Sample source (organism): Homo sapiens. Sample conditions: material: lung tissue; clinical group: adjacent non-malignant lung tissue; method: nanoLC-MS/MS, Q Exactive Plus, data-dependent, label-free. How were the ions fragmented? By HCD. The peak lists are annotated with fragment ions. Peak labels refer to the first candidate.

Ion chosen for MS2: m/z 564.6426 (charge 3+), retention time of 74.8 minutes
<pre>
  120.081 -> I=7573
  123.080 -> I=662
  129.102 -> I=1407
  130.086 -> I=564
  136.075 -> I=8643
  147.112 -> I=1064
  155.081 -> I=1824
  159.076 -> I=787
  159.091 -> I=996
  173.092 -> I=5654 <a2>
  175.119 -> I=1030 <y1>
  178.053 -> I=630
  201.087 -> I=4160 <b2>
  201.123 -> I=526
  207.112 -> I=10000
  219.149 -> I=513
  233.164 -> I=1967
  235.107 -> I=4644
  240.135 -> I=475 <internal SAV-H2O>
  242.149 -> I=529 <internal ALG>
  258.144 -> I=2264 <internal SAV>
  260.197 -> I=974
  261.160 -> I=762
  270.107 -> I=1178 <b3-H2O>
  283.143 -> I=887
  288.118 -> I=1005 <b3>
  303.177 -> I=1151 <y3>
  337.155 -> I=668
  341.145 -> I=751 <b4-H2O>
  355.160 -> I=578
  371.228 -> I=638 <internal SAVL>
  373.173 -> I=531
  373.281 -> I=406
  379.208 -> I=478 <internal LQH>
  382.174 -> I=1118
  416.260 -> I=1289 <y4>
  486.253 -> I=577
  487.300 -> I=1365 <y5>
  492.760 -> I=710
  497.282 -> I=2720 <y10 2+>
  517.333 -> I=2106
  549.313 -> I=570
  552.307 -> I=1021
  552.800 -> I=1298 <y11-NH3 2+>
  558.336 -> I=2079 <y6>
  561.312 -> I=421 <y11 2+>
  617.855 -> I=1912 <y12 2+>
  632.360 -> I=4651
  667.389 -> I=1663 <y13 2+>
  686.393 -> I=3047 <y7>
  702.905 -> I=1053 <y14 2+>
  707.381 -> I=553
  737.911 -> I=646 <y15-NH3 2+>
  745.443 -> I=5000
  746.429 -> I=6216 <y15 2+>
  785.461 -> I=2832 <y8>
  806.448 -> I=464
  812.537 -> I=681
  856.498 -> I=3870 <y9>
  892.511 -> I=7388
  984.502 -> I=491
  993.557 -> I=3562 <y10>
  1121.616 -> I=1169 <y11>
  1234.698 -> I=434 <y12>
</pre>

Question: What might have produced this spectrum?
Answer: {"AESAVLQHAVQAALGAR": "confident, 99%"}

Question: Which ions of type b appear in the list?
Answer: b2 and b3.

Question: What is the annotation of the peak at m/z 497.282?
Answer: That's y10 2+ at m/z 497.282, in other words the last 10 residues (HAVQAALGAR), charge 2+.